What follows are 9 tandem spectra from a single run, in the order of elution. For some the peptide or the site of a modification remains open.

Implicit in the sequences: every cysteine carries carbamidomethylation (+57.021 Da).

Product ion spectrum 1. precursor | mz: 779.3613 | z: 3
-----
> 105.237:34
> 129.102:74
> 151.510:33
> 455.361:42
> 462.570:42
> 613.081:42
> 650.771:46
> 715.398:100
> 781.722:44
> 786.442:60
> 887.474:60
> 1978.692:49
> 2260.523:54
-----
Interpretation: AKAESEAEDGSGDAETAATTPTPK as its M+2 isotope
Probability: 60%
Precursor neutral mass: 2335.062 Da (M+2 peak)
Assigned peaks: 129.102 = y1-18, 650.771 = b14-18^2+, 715.398 = y7, 786.442 = y8, 887.474 = y9

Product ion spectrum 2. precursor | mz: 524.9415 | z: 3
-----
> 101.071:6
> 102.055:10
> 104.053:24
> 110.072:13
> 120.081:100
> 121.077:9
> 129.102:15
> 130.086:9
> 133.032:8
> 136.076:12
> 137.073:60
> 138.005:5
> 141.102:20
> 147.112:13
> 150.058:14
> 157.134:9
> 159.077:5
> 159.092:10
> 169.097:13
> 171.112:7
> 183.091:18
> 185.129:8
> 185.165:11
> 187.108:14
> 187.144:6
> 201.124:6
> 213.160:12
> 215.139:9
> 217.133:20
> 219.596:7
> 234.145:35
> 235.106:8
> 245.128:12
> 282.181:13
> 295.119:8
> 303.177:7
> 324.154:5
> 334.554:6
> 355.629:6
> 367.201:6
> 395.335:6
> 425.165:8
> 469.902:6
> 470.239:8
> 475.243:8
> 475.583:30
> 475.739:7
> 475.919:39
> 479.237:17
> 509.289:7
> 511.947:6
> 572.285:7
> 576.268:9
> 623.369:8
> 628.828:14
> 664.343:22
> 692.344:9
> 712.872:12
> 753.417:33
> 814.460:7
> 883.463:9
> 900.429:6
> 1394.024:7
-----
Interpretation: FPALVSHQESLESK as its M+1 isotope
Probability: 99%
Mods: none | Cleavages seen: 8 of 13 | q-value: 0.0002 | Taxon: Physcomitrium patens | Precursor neutral mass: 1571.803 Da (M+1 peak)
Assigned peaks: 101.071 = Imm-Q, 102.055 = Imm-E, 110.072 = Imm-H, 120.081 = Imm-F, 129.102 = y1-18, 130.086 = y1-17, 147.112 = y1, 217.133 = a2, 234.145 = y2, 245.128 = b2, 282.181 = internal-PAL, 475.583 = y13^3+, 475.919 = y13^3+ iso1, 479.237 = y8^2+, 572.285 = y10^2+, 628.828 = y11^2+, 664.343 = y12^2+, 692.344 = y6, 712.872 = y13^2+

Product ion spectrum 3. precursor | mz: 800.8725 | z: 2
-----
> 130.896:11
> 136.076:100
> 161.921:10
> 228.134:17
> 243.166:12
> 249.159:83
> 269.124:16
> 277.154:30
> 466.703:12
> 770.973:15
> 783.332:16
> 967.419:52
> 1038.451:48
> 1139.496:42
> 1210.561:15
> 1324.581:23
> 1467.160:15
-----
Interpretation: YLNATAGTCEEMIK
Probability: 90%
Mods: only the fixed ones | Cleavages seen: 5 of 13 | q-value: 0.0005 | Taxon: Physcomitrium patens | Precursor neutral mass: 1599.730 Da | Peptide ends: one end was not made by the enzyme
Assigned peaks: 136.076 = Imm-Y, 228.134 = internal-LN, 243.166 = y2-17, 249.159 = a2, 277.154 = b2, 967.419 = y8, 1038.451 = y9, 1139.496 = y10, 1210.561 = y11, 1324.581 = y12

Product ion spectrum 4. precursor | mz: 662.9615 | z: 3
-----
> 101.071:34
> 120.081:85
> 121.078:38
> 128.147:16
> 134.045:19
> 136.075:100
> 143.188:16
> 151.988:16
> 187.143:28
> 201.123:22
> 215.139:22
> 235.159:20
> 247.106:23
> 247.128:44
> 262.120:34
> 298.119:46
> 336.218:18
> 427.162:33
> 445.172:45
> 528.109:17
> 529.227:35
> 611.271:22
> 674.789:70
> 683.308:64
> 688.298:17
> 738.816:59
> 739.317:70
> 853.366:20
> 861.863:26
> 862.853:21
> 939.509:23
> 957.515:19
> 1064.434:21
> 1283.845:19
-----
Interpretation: FNFSHGTHEYQQYTLD
Probability: 90%
Mods: none | Cleavages seen: 6 of 15 | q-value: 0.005 | Precursor neutral mass: 1985.863 Da | Peptide ends: one end was not made by the enzyme
Assigned peaks: 101.071 = Imm-Q, 120.081 = Imm-F, 134.045 = y1, 136.075 = Imm-Y, 187.143 = internal-TL-28, 215.139 = internal-TL, 247.128 = y2, 262.120 = b2, 529.227 = b9^2+, 674.789 = b11^2+, 738.816 = b12^2+, 739.317 = b12^2+ iso1, 861.863 = b14-18^2+

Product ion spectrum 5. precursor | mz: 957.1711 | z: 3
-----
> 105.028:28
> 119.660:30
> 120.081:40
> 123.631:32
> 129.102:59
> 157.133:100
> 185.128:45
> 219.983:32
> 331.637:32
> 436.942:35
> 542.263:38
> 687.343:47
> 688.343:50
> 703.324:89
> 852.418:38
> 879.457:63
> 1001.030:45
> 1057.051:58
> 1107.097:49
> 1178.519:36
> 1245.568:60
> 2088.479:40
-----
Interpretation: ALNDQNVLLEGTLLKPNMVTPGSDAEK as its M+2 isotope
Probability: 85%
Mods: none | Cleavages seen: 7 of 26 | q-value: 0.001 | Taxon: Physcomitrium patens | Precursor neutral mass: 2868.491 Da (M+2 peak)
Assigned peaks: 129.102 = y1-18, 157.133 = a2, 185.128 = b2, 542.263 = b5, 687.343 = y13^2+, 703.324 = y7, 879.457 = y17^2+, 1057.051 = y20^2+, 1245.568 = y12

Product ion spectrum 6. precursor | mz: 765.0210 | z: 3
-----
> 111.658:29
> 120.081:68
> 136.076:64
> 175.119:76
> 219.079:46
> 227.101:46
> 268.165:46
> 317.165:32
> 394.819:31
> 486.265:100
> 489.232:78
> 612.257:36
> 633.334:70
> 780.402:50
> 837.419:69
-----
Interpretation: ATIANMSPEYGATM(+15.99)GFFPVDR as its M+2 isotope
Probability: 50%
Other candidates: ATIANM(+15.99)SPEYGATMGFFPVDR as its M+2 isotope - 25%; ATIAN(+0.98)M(+15.99)SPEYGATMGFFPVDR as its M+1 isotope - 10%
Precursor neutral mass: 2292.041 Da (M+2 peak)
Assigned peaks for the leading candidate: 120.081 = Imm-F, 136.076 = Imm-Y, 175.119 = y1, 219.079 = internal-MS, 227.101 = internal-PE, 268.165 = b3-18, 486.265 = y4, 633.334 = y5, 780.402 = y6, 837.419 = y7

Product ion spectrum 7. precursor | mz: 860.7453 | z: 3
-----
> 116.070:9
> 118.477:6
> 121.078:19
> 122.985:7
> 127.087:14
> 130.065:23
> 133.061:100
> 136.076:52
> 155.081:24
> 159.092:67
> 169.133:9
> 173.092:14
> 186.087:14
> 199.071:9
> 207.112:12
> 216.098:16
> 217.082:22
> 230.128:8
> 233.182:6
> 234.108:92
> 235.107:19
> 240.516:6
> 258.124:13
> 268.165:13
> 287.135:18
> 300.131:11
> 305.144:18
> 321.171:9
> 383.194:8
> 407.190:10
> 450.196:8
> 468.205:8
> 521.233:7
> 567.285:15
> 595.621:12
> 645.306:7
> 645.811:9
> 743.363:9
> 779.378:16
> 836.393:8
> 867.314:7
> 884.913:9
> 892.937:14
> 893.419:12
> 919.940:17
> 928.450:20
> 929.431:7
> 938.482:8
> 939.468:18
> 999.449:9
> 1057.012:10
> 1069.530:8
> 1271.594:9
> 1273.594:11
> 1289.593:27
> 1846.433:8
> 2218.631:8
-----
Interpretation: GPLENLNDHLADPVANNAWAYATN
Probability: 90%
Mods: none | Cleavages seen: 10 of 23 | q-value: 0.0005 | Precursor neutral mass: 2579.214 Da | Peptide ends: one end was not made by the enzyme
Assigned peaks: 127.087 = a2, 133.061 = y1, 136.076 = Imm-Y, 155.081 = b2, 159.092 = Imm-W, 173.092 = internal-AT, 186.087 = internal-AN, 207.112 = internal-AY-28, 216.098 = y2-18, 217.082 = y2-17, 230.128 = internal-AW-28, 234.108 = y2, 235.107 = internal-AY, 258.124 = internal-AW, 268.165 = b3, 287.135 = y3-18, 300.131 = internal-ANN, 305.144 = y3, 383.194 = internal-ADPV, 407.190 = internal-AYAT, 450.196 = y4-18, 468.205 = y4, 521.233 = y5-18, 567.285 = internal-PVANNA, 645.306 = b12^2+, 645.811 = b12^2+ iso1, 743.363 = b14^2+, 892.937 = b17^2+, 919.940 = b18-17^2+, 928.450 = b18^2+, 1057.012 = b20^2+, 1271.594 = b12-18, 1273.594 = y12-18, 1289.593 = b12

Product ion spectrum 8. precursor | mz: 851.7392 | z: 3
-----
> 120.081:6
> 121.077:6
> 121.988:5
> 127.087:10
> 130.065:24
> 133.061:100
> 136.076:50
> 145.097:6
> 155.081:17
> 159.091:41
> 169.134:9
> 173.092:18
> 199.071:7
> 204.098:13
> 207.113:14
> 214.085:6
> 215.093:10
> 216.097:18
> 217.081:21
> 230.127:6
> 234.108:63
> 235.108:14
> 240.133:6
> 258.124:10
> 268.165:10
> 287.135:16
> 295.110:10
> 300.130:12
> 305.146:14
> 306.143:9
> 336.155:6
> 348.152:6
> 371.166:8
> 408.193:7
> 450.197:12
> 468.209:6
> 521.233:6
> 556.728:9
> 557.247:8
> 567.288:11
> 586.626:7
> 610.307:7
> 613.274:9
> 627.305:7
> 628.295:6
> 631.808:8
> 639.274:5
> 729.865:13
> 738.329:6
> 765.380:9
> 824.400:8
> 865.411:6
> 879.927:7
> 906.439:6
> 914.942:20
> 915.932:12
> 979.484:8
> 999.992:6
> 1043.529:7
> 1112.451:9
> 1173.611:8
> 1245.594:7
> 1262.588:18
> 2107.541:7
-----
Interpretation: GPLENLSDHLADPVANNAWAYATN
Probability: 90%
Mods: none | Cleavages seen: 10 of 23 | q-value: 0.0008 | Taxon: Physcomitrium patens | Precursor neutral mass: 2552.196 Da | Peptide ends: one end was not made by the enzyme
Assigned peaks: 127.087 = a2, 133.061 = y1, 136.076 = Imm-Y, 145.097 = internal-AT-28, 155.081 = b2, 159.091 = Imm-W, 173.092 = internal-AT, 207.113 = internal-AY-28, 216.097 = y2-18, 217.081 = y2-17, 230.127 = internal-AW-28, 234.108 = y2, 235.108 = internal-AY, 258.124 = internal-AW, 268.165 = b3, 287.135 = y3-18, 300.130 = internal-ANN, 305.146 = y3, 306.143 = internal-AYA, 336.155 = internal-YAT, 371.166 = internal-ANNA, 450.197 = y4-18, 468.209 = y4, 521.233 = y5-18, 567.288 = internal-PVANNA, 631.808 = b12^2+, 729.865 = b14^2+, 765.380 = b15^2+, 906.439 = b18-17^2+, 914.942 = b18^2+

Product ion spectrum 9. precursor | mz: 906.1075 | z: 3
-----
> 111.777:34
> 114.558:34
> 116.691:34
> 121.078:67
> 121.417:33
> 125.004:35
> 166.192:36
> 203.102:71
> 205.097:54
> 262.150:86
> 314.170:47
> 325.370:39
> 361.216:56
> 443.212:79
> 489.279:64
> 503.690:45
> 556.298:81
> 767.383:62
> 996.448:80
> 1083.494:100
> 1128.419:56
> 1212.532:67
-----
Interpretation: IAEELIYGAENVTTGASNDFMQVSR as its M+1 isotope
Probability: 85%
Mods: none | Cleavages seen: 9 of 24 | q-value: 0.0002 | Taxon: Physcomitrium patens | Precursor neutral mass: 2715.301 Da (M+1 peak)
Assigned peaks: 203.102 = internal-TT, 262.150 = y2, 314.170 = b3, 361.216 = y3, 443.212 = b4, 489.279 = y4, 556.298 = b5, 767.383 = y6, 996.448 = y8, 1083.494 = y9

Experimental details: Source organism: Physcomitrium patens. Recorded for this sample: material: protonema; treatment: high light; time: 1 h; mixed genotypes: wild type background (plastid roGFP2 sensor line) and gr1 knockout. Peptides were produced with trypsin as the protease. Recorded with HCD fragmentation (instrument: Q Exactive).